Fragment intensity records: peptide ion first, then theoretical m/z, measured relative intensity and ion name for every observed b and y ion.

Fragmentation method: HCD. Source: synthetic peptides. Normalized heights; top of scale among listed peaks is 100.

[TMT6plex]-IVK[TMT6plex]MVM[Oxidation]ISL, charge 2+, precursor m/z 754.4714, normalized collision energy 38
  [132.102,2] [y1]
  [219.134,10] [y2]
  [332.218,1] [y3]
  [343.254,27] [b1]
  [442.323,14] [b2]
  [465.814,48] [b4^2]
  [479.253,1] [y4]
  [515.348,100] [b5^2]
  [588.866,57] [b6^2]
  [645.408,13] [b7^2]
  [688.924,7] [b8^2]
  [799.581,6] [b3]
  [930.621,7] [b4]
  [1029.689,6] [b5]
  [1066.620,2] [y7]
  [1165.689,3] [y8]
  [1176.725,2] [b6]
  [1289.809,7] [b7]

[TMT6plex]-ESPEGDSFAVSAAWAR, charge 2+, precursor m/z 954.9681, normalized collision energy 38
  [175.119,46] [y1]
  [246.156,14] [y2]
  [359.213,100] [b1]
  [446.245,49] [b2]
  [574.310,9] [y5]
  [661.342,22] [y6]
  [672.340,21] [b4]
  [760.410,15] [y7]
  [831.447,17] [y8]
  [844.389,56] [b6]
  [931.421,26] [b7]
  [1065.548,98] [y10]
  [1078.489,11] [b8]
  [1149.526,27] [b9]
  [1180.575,15] [y11]
  [1237.596,32] [y12]
  [1463.691,40] [y14]
  [1550.723,23] [y15]

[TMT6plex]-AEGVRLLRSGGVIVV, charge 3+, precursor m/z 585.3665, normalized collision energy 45
  [118.086,30] [y1]
  [217.155,38] [y2]
  [301.207,43] [b1]
  [371.724,27] [b5^2]
  [430.250,38] [b2]
  [484.808,22] [b7^2]
  [487.271,32] [b3]
  [562.859,10] [b8^2]
  [586.340,20] [b4]
  [634.885,18] [b10^2]
  [662.925,12] [y13^2]
  [663.396,100] [b11^2]
  [712.930,43] [b12^2]
  [769.472,10] [b13^2]
  [968.609,8] [b7]
  [1012.651,10] [y10]

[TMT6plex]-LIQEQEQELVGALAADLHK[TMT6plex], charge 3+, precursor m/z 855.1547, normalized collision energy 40
  [257.171,31] [y2^2]
  [313.713,8] [y3^2]
  [343.254,41] [b1]
  [371.226,2] [y4^2]
  [376.276,100] [y1]
  [406.745,5] [y5^2]
  [442.264,6] [y6^2]
  [456.338,76] [b2]
  [498.806,3] [y7^2]
  [513.335,85] [y2]
  [534.324,1] [y8^2]
  [562.835,2] [y9^2]
  [584.397,80] [b3]
  [626.419,52] [y3]
  [713.440,68] [b4]
  [741.446,22] [y4]
  [812.483,23] [y5]
  [841.498,63] [b5]
  [883.520,25] [y6]
  [970.541,51] [b6]
  [996.604,10] [y7]
  [1067.641,4] [y8]
  [1098.599,19] [b7]
  [1124.662,17] [y9]
  [1223.731,6] [y10]
  [1227.642,33] [b8]
  [1336.815,1] [y11]
  [1340.726,8] [b9]
  [1439.794,2] [b10]
  [1496.816,1] [b11]

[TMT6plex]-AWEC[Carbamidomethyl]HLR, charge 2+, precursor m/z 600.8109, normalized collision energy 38
  [175.119,100] [y1]
  [288.203,13] [y2]
  [301.207,38] [b1]
  [425.262,10] [y3]
  [457.213,44] [b5^2]
  [487.287,20] [b2]
  [513.755,11] [b6^2]
  [585.293,36] [y4]
  [616.329,43] [b3]
  [714.335,14] [y5]
  [776.360,67] [b4]
  [900.414,32] [y6]
  [913.419,30] [b5]

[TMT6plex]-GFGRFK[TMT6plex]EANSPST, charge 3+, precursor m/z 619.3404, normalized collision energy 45
  [120.066,59] [y1]
  [207.098,64] [y2]
  [287.192,63] [b1]
  [304.150,100] [y3]
  [324.195,45] [b4^2]
  [391.182,15] [y4]
  [434.260,67] [b2]
  [491.282,53] [b3]
  [640.879,53] [b7^2]
  [683.370,8] [y10^2]
  [733.419,62] [b9^2]
  [776.935,14] [b10^2]
  [794.451,53] [b5]

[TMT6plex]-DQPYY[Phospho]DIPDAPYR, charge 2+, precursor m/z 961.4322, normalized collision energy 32
  [175.119,10] [y1]
  [338.182,1] [y2]
  [345.197,36] [b1]
  [435.235,14] [y3]
  [473.256,42] [b2]
  [506.272,100] [y4]
  [570.308,1] [b3]
  [621.299,3] [y5]
  [718.352,19] [y6]
  [733.372,4] [b4]
  [831.436,38] [y7]
  [946.463,3] [y8]
  [976.401,3] [b5]
  [1091.428,30] [b6]
  [1189.493,2] [y9]
  [1204.512,13] [b7]
  [1352.556,1] [y10]
  [1416.592,20] [b9]
  [1449.609,14] [y11]
  [1487.629,4] [b10]

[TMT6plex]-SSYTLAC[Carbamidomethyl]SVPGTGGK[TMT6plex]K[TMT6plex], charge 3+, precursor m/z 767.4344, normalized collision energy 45
  [317.202,19] [b1]
  [376.276,20] [y1]
  [395.781,1] [y3^2]
  [404.234,26] [b2]
  [424.292,3] [y4^2]
  [474.816,3] [y5^2]
  [503.326,3] [y6^2]
  [551.853,15] [y7^2]
  [567.298,42] [b3]
  [601.387,2] [y8^2]
  [668.345,100] [b4]
  [733.534,3] [y2]
  [781.429,56] [b5]
  [790.555,3] [y3]
  [847.577,7] [y4]
  [852.466,39] [b6]
  [1005.646,7] [y6]
  [1012.497,12] [b7]
  [1099.529,5] [b8]
  [1102.698,30] [y7]
  [1198.598,1] [b9]
  [1201.767,1] [y8]
  [1288.799,1] [y9]

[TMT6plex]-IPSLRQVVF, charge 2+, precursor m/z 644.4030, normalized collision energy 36
  [166.086,5] [y1]
  [265.155,5] [y2]
  [343.254,77] [b1]
  [398.766,18] [b5^2]
  [462.795,10] [b6^2]
  [473.279,1] [y8^2]
  [512.329,17] [b7^2]
  [527.339,10] [b3]
  [561.863,17] [b8^2]
  [640.423,12] [b4]
  [648.383,3] [y5]
  [761.467,2] [y6]
  [796.524,2] [b5]
  [848.499,3] [y7]
  [945.552,100] [y8]
  [1023.651,1] [b7]

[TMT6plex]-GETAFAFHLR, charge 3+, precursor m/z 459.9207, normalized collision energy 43
  [175.119,56] [y1]
  [213.135,24] [y3^2]
  [286.669,5] [y4^2]
  [287.192,19] [b1]
  [288.203,36] [y2]
  [322.187,2] [y5^2]
  [416.234,77] [b2]
  [425.262,37] [y3]
  [517.282,100] [b3]
  [572.330,33] [y4]
  [588.319,84] [b4]
  [643.367,33] [y5]
  [735.387,18] [b5]
  [790.436,9] [y6]
  [806.425,4] [b6]
  [861.473,2] [y7]